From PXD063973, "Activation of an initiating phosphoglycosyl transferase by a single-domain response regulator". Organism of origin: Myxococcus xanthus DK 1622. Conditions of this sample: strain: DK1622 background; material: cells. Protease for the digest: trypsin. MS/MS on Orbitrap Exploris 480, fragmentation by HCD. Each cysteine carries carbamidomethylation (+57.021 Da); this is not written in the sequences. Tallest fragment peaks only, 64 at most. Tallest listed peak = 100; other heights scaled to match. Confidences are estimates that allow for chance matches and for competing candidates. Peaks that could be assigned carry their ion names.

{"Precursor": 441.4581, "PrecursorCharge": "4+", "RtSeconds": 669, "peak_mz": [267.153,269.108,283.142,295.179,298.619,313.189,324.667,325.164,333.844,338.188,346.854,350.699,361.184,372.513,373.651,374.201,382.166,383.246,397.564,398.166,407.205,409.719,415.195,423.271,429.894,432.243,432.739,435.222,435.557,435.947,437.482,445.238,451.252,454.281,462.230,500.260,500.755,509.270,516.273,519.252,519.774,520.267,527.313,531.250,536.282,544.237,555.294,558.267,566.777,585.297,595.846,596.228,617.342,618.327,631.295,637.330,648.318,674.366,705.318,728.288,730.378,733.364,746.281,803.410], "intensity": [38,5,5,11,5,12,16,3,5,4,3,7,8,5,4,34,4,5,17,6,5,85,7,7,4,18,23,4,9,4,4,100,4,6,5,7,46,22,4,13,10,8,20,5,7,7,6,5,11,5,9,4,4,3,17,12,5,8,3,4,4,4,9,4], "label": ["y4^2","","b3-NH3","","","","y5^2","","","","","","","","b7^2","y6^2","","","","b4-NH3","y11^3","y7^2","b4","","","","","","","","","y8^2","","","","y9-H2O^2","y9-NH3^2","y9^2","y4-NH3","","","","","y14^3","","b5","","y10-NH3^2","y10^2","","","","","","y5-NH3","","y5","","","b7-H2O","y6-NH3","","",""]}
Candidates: {"GNKDESDQAAVDAMRR": 0.99}
Theoretical neutral mass: 1761.8064 Da
Intensity explained: 58%
Bonds covered: 10 of 15
From protein: Fructose-1,6-bisphosphatase (glpX, Q1D3Z7)
Species: Myxococcus xanthus
Order taken from the database: G1-N2, K3-D4, A13-R16